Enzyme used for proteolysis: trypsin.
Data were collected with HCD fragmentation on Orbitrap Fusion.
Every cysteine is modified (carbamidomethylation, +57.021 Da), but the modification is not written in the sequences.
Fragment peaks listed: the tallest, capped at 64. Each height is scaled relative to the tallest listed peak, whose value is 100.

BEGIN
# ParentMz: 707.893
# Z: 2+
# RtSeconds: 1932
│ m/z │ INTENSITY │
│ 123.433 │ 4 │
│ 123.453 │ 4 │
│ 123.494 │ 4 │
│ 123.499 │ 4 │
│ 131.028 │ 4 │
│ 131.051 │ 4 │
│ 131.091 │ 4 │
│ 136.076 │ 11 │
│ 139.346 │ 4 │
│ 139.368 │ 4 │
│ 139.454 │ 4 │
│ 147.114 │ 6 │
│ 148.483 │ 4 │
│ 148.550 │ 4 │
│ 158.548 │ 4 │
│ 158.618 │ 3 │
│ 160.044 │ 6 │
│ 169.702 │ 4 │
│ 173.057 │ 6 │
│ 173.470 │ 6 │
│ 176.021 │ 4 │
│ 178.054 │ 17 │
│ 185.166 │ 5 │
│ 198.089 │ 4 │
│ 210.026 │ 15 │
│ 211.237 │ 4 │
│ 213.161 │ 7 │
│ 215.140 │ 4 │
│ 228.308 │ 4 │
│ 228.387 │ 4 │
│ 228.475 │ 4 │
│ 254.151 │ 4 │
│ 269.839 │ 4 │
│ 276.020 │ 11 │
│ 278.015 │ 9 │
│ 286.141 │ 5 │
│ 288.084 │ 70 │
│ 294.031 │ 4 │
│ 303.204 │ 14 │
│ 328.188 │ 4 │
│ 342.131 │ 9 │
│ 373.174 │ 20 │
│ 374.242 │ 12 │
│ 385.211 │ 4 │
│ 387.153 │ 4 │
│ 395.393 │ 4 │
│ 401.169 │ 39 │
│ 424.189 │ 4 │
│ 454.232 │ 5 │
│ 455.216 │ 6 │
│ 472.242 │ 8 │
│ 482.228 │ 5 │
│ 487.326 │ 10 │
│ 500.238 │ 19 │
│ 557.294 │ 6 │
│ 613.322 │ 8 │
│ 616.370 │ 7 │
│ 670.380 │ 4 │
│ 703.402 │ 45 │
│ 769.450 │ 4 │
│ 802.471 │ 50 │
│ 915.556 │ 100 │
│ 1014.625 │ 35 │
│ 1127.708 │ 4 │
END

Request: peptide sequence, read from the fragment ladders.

With m/z 707.893 and charge 2+, the precursor has a neutral mass of 1413.771 Da.

y ladder, starting at 19.018 for water plus a proton, read from the C-terminus:
y1 147.114: +128.096 = K
y(n) 303.204: +156.090 = a gap consistent with R, or G + V
y(n) 374.242: +71.038 = A
y(n) 487.326: +113.084 = L/I
y(n) 616.370: +129.044 = E
y(n) 703.402: +87.032 = S
y(n) 802.471: +99.069 = V
y(n) 915.556: +113.085 = L/I
y(n) 1014.625: +99.069 = V
y(n) 1127.708: +113.083 = L/I
Gap between the last y ion and the whole peptide (MH+): 287.07 = a gap, left open

b ladder (N-terminus first), start = proton (1.007):
b2 173.057: +172.050 = a gap consistent with D + G
b3 288.084: +115.027 = D
b4 401.169: +113.085 = L/I
b5 500.238: +99.069 = V
b6 613.322: +113.084 = L/I

Partial sequence: [172.050 Da]DLVLVSELA[156.090 Da]K. Leu and Ile weigh the same, so both are written L.

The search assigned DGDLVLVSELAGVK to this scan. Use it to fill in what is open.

Gap 172.050 -> DG (172.048)
Gap 156.090 -> GV (156.090)
Calculated mass 1413.772 Da; observed 1413.771 Da.

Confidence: 0.99
Peak assignments: y1 at 147.11; b2 at 173.06; LV-CO internal at 185.17; LV internal at 213.16; GDL internal at 286.14; b3 at 288.08; y3 at 303.20; DLV internal at 328.19; a4 at 373.17; y4 at 374.24; GDLV internal at 385.21; b4 at 401.17; a5 at 472.24; b5-H2O at 482.23; y5 at 487.33; b5 at 500.24; b6 at 613.32; y6 at 616.37; y7 at 703.40; y8 at 802.47; y9 at 915.56; y10 at 1014.63; y11 at 1127.71